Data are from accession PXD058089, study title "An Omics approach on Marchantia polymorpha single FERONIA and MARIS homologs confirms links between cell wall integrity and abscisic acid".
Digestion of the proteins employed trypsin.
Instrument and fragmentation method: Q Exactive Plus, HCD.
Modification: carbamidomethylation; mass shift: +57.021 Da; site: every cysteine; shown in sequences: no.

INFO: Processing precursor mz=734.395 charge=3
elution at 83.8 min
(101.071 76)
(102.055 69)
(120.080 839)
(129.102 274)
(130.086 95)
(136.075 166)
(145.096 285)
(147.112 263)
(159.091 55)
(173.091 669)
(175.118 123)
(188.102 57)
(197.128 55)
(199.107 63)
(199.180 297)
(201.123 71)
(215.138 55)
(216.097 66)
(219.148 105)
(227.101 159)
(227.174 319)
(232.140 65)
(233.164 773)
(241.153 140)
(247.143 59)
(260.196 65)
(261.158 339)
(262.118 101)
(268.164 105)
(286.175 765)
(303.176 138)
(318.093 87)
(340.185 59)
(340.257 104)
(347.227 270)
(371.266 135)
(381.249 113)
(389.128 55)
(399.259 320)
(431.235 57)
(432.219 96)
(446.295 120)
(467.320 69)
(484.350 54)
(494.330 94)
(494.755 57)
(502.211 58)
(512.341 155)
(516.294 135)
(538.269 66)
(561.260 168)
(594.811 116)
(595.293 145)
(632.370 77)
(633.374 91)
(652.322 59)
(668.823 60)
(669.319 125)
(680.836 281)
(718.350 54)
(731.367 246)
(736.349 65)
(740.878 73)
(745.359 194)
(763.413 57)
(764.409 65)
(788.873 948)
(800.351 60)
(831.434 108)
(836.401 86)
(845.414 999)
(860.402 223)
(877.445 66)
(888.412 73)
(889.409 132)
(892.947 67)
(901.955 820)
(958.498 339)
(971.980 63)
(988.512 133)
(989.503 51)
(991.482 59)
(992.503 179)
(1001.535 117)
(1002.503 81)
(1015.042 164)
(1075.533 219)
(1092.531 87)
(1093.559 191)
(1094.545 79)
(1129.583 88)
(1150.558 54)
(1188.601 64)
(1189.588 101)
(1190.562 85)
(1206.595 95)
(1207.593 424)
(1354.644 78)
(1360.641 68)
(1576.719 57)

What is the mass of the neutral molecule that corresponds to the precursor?
2200.163 Da, i.e. (m/z − 1.00728) × 3.

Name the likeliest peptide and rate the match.
TALLLLSEGDLSKEGIEEAGR
Match probability: 99%

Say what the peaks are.
imm(E): 102.06
a2: 145.10
b2: 173.09
y1: 175.12
internal-LL-CO: 199.18
internal-LS: 201.12
internal-LL: 227.17
y2: 232.14
b3-H2O: 268.16
b3: 286.18
y3: 303.18
internal-LLL: 340.26
a4: 371.27
b4-H2O: 381.25
internal-SEGD: 389.13
b4: 399.26
y4: 432.22
a5: 484.35
b5-H2O: 494.33
y9++: 494.76
b5: 512.34
y10++: 538.27
y5: 561.26
y11++: 594.81
y12++: 652.32
y13++: 680.84
y7: 731.37
y14-H2O++: 736.35
y14++: 745.36
b15++: 764.41
y15++: 788.87
y16-H2O++: 836.40
y16++: 845.41
y8: 860.40
y17-H2O++: 892.95
y17++: 901.96
y18++: 958.50
y19++: 1015.04
y10: 1075.53